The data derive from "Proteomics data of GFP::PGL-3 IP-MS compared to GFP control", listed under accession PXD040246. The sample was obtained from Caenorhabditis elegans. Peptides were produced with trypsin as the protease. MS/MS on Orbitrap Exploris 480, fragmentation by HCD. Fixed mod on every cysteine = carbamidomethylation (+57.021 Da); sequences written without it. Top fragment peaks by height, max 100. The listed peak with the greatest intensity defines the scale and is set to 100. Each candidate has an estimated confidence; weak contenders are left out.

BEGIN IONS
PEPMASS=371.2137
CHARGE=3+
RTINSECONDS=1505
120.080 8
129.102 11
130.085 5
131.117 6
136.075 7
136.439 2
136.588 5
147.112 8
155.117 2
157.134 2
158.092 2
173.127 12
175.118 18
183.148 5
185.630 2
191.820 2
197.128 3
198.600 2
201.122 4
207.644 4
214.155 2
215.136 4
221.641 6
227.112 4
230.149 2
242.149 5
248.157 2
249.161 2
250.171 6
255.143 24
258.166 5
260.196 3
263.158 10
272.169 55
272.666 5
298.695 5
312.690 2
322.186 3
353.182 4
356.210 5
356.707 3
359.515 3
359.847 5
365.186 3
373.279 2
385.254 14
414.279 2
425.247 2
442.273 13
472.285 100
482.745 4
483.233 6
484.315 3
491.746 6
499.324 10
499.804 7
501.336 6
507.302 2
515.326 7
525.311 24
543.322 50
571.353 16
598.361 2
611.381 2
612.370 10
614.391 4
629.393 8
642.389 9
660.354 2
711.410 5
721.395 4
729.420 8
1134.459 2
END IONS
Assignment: IVQMPTGLPR
How sure: 98%
Precursor mass error: -2.4 ppm; Explained intensity: 37%; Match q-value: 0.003; Protein match: Transcription factor dpl-1 (dpl-1, Q22703); Residues: 28-37; Species: Caenorhabditis elegans; Precursor neutral mass: 1110.619 Da
Matched peaks: {"y2": 272.169, "y5": 543.322, "y2-NH3": 255.143, "y5-H2O": 525.311, "y1": 175.118, "y3": 385.254, "y4": 442.273, "y5-H2O++": 263.158, "y4++": 221.641, "y2++": 136.588, "y4-NH3": 425.247, "y1-NH3": 158.092}